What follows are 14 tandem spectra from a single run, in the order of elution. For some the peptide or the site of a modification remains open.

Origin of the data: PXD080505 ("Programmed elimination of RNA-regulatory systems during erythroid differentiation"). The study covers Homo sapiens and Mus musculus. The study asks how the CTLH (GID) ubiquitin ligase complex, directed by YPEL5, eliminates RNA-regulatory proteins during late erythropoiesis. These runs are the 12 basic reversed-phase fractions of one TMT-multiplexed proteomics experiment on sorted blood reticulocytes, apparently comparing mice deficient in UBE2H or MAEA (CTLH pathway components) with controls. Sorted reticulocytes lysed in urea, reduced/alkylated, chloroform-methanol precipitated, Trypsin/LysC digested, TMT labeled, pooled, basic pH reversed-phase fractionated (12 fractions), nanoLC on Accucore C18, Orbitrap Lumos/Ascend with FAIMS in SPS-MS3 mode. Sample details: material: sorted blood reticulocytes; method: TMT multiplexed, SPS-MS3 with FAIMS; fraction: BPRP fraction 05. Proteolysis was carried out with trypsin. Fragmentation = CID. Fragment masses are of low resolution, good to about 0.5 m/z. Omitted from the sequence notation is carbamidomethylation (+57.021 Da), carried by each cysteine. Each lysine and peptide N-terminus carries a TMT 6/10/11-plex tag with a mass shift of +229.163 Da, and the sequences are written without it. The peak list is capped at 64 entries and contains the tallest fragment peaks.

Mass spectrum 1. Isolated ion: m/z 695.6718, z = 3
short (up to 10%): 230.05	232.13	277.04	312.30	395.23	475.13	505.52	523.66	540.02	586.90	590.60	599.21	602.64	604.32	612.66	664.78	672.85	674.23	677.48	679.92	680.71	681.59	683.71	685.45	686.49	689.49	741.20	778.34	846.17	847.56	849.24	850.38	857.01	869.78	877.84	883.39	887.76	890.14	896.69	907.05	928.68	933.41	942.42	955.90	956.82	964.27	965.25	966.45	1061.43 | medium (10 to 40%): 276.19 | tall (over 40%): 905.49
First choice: TGSESSQTGASATSGRN(deam)TR 98%
Intensity explained: 59%
Bonds covered: 3 of 18
Protein: Eukaryotic translation initiation factor 4B (Eif4b, Q8BGD9)
Species: Mus musculus
Precursor neutral mass: 2083.994 Da
Ion assignments: 905.49 b(17)++, 276.19 y(2)+, 896.69 b(17)-H2O++, 523.66 b(9)-H2O++, 877.84 y(18)++, 955.90 b(18)++

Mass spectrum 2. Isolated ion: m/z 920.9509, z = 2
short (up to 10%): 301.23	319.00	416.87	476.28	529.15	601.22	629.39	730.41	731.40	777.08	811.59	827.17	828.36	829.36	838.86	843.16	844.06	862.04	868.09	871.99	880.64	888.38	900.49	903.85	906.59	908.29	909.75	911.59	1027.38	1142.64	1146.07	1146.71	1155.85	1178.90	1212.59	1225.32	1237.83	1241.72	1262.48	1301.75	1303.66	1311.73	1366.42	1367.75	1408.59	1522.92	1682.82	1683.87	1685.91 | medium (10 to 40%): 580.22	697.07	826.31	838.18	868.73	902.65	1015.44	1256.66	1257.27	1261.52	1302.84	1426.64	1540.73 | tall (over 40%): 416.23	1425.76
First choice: AN(deam)GGVTVADMDYIER 98%
Intensity explained: 54%
Bonds covered: 10 of 14
Precursor neutral mass: 1839.887 Da
Ion assignments: 1425.76 y(13)+, 416.23 b(2)+, 1015.44 b(9)+, 580.22 y(4)+, 826.31 y(6)+, 1261.52 b(11)+, 1426.64 y(13)+ iso1, 1540.73 y(14)+, 301.23 b(1)+, 629.39 b(5)+, 1212.59 y(10)+, 1311.73 y(11)+, 730.41 b(6)+, 829.36 b(7)+, 1262.48 b(11)+ iso1, 811.59 b(7)-H2O+, 827.17 y(6)+ iso1, 900.49 b(8)+, 601.22 a(5)+, 1146.71 b(10)+, 1408.59 y(13)-NH3+

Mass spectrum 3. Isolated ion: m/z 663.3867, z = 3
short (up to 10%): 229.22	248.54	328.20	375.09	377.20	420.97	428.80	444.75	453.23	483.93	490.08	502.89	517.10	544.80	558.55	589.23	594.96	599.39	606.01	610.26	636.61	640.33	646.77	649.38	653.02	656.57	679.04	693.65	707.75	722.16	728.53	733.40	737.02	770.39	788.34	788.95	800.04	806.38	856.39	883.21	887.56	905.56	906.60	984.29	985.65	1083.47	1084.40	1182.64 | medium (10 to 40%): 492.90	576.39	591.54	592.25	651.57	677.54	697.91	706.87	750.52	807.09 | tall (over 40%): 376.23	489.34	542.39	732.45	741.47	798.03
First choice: VLN(deam)GNQQVVETSLK 80% or VLNGN(deam)QQVVETSLK 15%
The site of the modification is ambiguous.
Protein: FMR1-interacting protein NUFIP2 (Nufip2, Q5F2E7)
Species: Mus musculus
Precursor neutral mass: 1987.138 Da
Ion assignments for the leading candidate: 741.47 b(12)-H2O++, 798.03 b(13)-H2O++, 376.23 y(1)+, 489.34 y(2)+, 542.39 b(8)++, 706.87 b(11)++, 592.25 b(9)++, 576.39 y(3)+, 750.52 b(12)++, 697.91 b(11)-H2O++, 677.54 y(4)+, 492.90 b(7)++, 807.09 b(13)++, 806.38 y(5)+, 1083.47 b(8)+, 887.56 y(6)-H2O+, 856.39 b(6)+, 377.20 y(1)+ iso1, 905.56 y(6)+, 1182.64 b(9)+, 728.53 b(5)+, 1084.40 b(8)+ iso1, 788.34 y(5)-H2O+, 502.89 y(7)++

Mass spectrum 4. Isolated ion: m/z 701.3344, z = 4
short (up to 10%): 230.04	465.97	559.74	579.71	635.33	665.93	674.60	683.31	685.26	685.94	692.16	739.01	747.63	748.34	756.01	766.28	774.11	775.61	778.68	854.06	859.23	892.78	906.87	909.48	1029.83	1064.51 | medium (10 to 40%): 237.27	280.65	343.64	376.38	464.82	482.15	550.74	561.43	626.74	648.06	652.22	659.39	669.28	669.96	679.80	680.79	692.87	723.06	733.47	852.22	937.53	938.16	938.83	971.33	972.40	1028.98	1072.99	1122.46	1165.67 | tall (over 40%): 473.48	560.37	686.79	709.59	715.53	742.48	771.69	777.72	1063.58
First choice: DHFGLEGDEESTMLEDSVSPK plus a sodium ion in place of a proton (+21.982 Da), site not determined 90%
Precursor neutral mass: 2801.308 Da
Ion assignments: 560.37 y(3)+, 473.48 y(2)+, 1063.58 b(17)-H2O++, 1122.46 b(18)++, 464.82 b(6)++, 938.16 y(15)++, 376.38 y(1)+, 482.15 b(2)+, 561.43 y(3)+ iso1, 679.80 b(10)++ or y(10)++, 723.06 y(11)++, 237.27 y(2)++, 659.39 y(4)+, 852.22 y(13)++, 550.74 b(8)++, 971.33 b(15)++, 1165.67 b(19)++, 1028.98 b(16)++, 343.64 b(4)++, 909.48 y(14)++, 774.11 b(12)++

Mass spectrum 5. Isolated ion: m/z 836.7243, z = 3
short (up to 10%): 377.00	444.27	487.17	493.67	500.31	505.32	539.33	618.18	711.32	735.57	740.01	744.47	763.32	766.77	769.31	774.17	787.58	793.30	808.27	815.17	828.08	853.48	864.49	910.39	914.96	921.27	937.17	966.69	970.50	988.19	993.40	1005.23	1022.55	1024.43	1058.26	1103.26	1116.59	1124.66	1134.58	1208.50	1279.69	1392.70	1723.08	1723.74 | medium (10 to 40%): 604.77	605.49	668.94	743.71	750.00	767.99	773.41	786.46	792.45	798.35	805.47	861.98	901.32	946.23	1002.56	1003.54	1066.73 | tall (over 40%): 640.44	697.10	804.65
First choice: GTEFAESADAALQSDPALQDAGD 99%
Intensity explained: 59%
Bonds covered: 12 of 22
Protein: Glycophorin-C (Gypc, Q78HU7)
Species: Mus musculus
Precursor neutral mass: 2507.151 Da
Ion assignments: 804.65 b(14)++, 697.10 b(12)++, 640.44 b(11)++, 786.46 y(8)+, 1002.56 b(18)++, 604.77 b(10)++, 1066.73 b(19)++, 901.32 y(9)+, 946.23 b(17)++, 861.98 b(15)++, 864.49 b(6)+, 1279.69 b(11)+, 505.32 y(5)+, 735.57 b(5)+, 1116.59 y(11)+, 377.00 y(4)+, 937.17 b(17)-H2O++, 769.31 y(8)-NH3+, 910.39 b(16)++, 1022.55 b(8)+, 618.18 y(6)+, 1208.50 b(10)+, 487.17 y(5)-H2O+, 787.58 y(8)+ iso1, 970.50 y(10)-H2O+, 1392.70 b(12)+

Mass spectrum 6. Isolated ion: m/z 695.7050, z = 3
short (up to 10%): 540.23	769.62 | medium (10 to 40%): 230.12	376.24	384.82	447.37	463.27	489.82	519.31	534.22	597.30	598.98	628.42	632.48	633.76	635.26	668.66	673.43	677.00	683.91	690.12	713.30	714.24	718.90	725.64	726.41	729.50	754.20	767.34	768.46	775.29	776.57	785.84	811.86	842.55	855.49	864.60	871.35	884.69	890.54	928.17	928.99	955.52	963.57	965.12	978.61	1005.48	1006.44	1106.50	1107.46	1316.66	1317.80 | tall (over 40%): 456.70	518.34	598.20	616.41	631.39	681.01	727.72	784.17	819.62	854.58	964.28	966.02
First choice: NGNLPEFGDAIATASK + a sodium ion in place of a proton (+21.982 Da) (site open) 90%
Protein: Talin-1 (Tln1, P26039)
Species: Mus musculus
Precursor neutral mass: 2084.093 Da
Ion assignments: 598.20 b(9)++, 616.41 y(10)++, 819.62 y(6)+, 681.01 y(11)++, 854.58 b(6)+, 633.76 b(10)++, 890.54 y(7)+, 376.24 y(1)+, 729.50 y(12)++, 785.84 y(13)++, 635.26 y(4)+, 463.27 y(2)+, 811.86 b(14)++, 628.42 b(4)+, 534.22 y(3)+, 776.57 b(13)++, 767.34 b(13)-H2O++, 871.35 y(15)++

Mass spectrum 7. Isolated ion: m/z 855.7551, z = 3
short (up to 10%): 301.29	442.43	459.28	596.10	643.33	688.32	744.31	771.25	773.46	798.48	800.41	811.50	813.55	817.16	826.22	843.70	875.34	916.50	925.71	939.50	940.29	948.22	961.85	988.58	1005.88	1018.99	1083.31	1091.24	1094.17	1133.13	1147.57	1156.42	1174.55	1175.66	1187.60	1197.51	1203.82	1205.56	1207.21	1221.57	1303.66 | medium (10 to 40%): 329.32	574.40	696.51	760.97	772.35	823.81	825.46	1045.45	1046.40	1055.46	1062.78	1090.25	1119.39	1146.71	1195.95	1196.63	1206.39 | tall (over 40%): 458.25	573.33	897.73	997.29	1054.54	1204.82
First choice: VLSNEPAASAAEEEVEDDALVR + a sodium ion in place of a proton (+21.982 Da) (site open) 90%
Protein: Tubulin-specific chaperone D (Tbcd, Q8BYA0)
Species: Mus musculus
Precursor neutral mass: 2564.243 Da
Ion assignments: 1054.54 b(18)++, 997.29 b(17)++, 897.73 y(17)++, 573.33 y(5)+, 458.25 y(4)+, 772.35 b(5)+, 1119.39 y(21)++, 1062.78 y(20)++, 1146.71 b(20)++, 825.46 b(14)++, 696.51 b(12)++, 1045.45 y(9)+, 760.97 b(13)++, 1090.25 b(19)++, 329.32 b(1)+, 1046.40 y(9)+ iso1, 1195.95 b(21)++, 574.40 y(5)+ iso1, 875.34 b(15)++, 688.32 y(6)+, 459.28 y(4)+ iso1, 916.50 y(8)+, 442.43 b(2)+, 773.46 b(5)+ iso1, 1018.99 y(19)++, 939.50 b(16)++, 961.85 y(18)++, 1156.42 y(10)-H2O+, 1174.55 y(10)+, 301.29 a(1)+, 643.33 b(4)+, 813.55 y(15)++, 800.41 y(7)-NH3+

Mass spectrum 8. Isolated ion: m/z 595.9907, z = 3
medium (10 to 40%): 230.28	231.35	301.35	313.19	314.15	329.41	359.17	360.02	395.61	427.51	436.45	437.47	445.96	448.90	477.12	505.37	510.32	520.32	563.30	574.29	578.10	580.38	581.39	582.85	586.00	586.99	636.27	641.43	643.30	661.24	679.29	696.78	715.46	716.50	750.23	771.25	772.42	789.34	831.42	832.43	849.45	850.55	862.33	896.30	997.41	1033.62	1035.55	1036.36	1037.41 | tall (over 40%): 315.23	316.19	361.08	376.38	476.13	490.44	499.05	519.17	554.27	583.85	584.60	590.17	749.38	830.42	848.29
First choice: QFMIFTQSS(-h2o)EK 55% or QFMIFTQSSE(-h2o)K 20% or QFMIFTQS(-h2o)SEK 10%
The site of the modification is ambiguous.
Precursor neutral mass: 1784.950 Da
Ion assignments for the leading candidate: 749.38 b(4)+, 499.05 b(6)++, 590.17 precursor-H2O+++, 519.17 y(7)++, 490.44 b(6)-H2O++, 376.38 y(1)+, 554.27 b(7)-H2O++, 445.96 y(6)++, 661.24 y(4)+, 896.30 b(5)+, 636.27 b(3)+, 359.17 y(1)-NH3+, 574.29 y(3)+, 563.30 b(7)++, 448.90 b(5)++, 505.37 y(2)+ or b(2)+, 750.23 b(4)+ iso1, 643.30 y(4)-H2O+, 997.41 b(6)+, 395.61 y(5)++, 789.34 y(5)+, 696.78 b(10)-H2O++, 1037.41 y(7)+, 641.43 y(9)++ or b(9)++

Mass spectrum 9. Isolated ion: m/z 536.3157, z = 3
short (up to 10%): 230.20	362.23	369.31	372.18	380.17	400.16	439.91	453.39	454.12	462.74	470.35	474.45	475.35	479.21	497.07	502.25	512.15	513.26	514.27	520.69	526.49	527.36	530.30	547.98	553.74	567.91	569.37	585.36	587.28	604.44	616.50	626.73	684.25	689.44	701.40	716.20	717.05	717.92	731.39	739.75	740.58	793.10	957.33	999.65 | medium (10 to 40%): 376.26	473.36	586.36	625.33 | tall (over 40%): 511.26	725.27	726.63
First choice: GLLHSFDLPK with a sodium ion in place of a proton (+21.982 Da) (unlocalised) 90%
Protein: Eukaryotic translation initiation factor 2A (Eif2a, Q8BJW6)
Species: Mus musculus
Precursor neutral mass: 1605.925 Da
Ion assignments: 511.26 b(7)++, 586.36 y(3)+, 473.36 y(2)+, 376.26 y(1)+, 530.30 precursor-H2O+++, 567.91 b(8)++, 587.28 y(3)+ iso1, 604.44 y(8)++, 502.25 b(7)-H2O++, 362.23 y(4)++, 474.45 y(2)+ iso1

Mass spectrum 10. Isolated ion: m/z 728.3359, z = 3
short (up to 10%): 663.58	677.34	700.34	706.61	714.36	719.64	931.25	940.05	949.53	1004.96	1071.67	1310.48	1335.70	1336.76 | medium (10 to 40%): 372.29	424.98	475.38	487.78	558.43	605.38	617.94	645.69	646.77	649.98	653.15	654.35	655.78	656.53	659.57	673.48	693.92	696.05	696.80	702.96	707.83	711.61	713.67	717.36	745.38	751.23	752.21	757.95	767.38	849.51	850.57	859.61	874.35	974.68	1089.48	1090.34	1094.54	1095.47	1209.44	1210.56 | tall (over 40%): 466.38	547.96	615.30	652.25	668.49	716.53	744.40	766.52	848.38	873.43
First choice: AAWGEETDYT(-h2o)PVWCMR 50% or AAWGEETD(-h2o)YTPVWCMR 30%
The site of the modification is ambiguous.
Precursor neutral mass: 2181.986 Da
Ion assignments for the leading candidate: 668.49 b(10)++, 848.38 y(6)+, 652.25 y(4)+, 744.40 b(5)+, 547.96 y(8)++, 466.38 y(7)++ or y(3)+, 766.52 b(12)++, 873.43 b(6)+, 615.30 b(4)+, 558.43 b(3)+, 424.98 y(6)++, 1094.54 y(8)+, 751.23 y(5)+, 659.57 b(10)-H2O++, 1089.48 b(8)+, 849.51 y(6)+ iso1, 655.78 y(10)++, 653.15 y(4)+ iso1, 605.38 y(9)++, 859.61 b(13)++, 707.83 b(11)-H2O++, 1209.44 y(9)+, 617.94 b(9)-H2O++, 745.38 b(5)+ iso1, 1090.34 b(8)+ iso1, 874.35 b(6)+ iso1, 1095.47 y(8)+ iso1, 752.21 y(5)+ iso1, 1210.56 y(9)+ iso1, 372.29 b(2)+, 1004.96 b(15)++, 1310.48 y(10)+, 1335.70 b(10)+

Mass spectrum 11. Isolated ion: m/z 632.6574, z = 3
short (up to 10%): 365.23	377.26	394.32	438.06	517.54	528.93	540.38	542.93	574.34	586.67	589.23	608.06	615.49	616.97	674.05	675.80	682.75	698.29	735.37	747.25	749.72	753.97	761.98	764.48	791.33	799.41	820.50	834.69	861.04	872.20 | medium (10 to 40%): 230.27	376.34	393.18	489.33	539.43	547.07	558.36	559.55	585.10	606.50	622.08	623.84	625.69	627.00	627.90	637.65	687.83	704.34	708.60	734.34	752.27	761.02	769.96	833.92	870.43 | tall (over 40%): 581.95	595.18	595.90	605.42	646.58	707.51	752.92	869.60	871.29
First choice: no peptide assigned
Precursor neutral mass: 1894.950 Da

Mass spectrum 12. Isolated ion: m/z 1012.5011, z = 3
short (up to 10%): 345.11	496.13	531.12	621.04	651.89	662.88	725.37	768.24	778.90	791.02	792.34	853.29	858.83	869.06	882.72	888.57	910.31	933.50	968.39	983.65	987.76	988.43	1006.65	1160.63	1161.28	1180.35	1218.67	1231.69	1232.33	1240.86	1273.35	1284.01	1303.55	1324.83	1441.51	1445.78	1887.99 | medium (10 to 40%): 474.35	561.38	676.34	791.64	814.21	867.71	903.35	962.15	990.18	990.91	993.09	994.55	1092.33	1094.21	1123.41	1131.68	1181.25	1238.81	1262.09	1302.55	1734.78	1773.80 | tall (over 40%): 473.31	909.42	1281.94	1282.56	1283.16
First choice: DTDDDAAGAVAAPPAIDFPAEVSDPK and a sodium ion in place of a proton (+21.982 Da), position not fixed by the fragments 40%
Precursor neutral mass: 3034.481 Da
Ion assignments: 1282.56 b(24)++, 473.31 y(2)+, 867.71 y(14)++, 1123.41 y(21)++, 1302.55 b(12)+, 676.34 b(4)+, 474.35 y(2)+ iso1, 561.38 b(3)+, 1131.68 b(21)++, 903.35 y(15)++, 1240.86 y(9)+, 1303.55 b(12)+ iso1, 988.43 y(17)++, 1160.63 b(10)+, 1273.35 b(24)-H2O++, 1231.69 b(11)+, 651.89 b(12)++, 933.50 b(7)+, 621.04 y(9)++, 345.11 b(1)+, 1006.65 precursor-H2O+++

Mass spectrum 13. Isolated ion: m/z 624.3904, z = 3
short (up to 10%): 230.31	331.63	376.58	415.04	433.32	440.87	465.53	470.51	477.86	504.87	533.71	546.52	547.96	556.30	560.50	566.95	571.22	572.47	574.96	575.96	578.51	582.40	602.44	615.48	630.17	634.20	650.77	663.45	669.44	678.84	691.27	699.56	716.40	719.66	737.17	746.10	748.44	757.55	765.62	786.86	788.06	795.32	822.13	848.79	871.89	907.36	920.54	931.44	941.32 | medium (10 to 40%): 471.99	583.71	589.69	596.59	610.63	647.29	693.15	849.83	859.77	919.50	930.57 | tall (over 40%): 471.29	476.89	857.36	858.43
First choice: unidentified
Precursor neutral mass: 1870.149 Da

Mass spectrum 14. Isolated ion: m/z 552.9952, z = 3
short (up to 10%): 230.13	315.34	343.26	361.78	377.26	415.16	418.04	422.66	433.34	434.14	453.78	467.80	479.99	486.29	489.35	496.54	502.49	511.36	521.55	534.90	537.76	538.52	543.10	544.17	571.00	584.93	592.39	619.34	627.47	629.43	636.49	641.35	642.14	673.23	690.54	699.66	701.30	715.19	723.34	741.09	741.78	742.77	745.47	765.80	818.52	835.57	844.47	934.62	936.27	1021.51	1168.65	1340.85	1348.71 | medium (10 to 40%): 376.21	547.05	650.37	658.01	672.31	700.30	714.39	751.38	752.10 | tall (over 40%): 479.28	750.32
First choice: unidentified
Precursor neutral mass: 1655.964 Da